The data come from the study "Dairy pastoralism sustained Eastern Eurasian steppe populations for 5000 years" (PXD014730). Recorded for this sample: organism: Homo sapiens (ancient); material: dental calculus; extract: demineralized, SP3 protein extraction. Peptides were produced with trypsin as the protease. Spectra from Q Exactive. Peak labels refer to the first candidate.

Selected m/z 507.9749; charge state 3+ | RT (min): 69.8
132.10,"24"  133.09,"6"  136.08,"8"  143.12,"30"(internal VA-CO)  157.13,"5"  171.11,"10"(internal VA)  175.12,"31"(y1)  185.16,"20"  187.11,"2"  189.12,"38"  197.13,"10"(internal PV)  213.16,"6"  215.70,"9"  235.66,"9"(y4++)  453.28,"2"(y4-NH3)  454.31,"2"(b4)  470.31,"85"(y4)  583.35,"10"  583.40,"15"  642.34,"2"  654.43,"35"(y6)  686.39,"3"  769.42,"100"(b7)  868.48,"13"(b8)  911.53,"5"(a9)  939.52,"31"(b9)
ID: RALLEADVALPVVR (prob. 0.99)
Molecular formula: C68H120N20O19
Monoisotopic mass: 1520.9039 Da
Precursor mass error: -0.7 ppm
Matched intensity: 71%
Bonds covered: 6 of 13
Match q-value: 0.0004
Residues the ladder does not order: R1-L4, E5-D7, P11-V13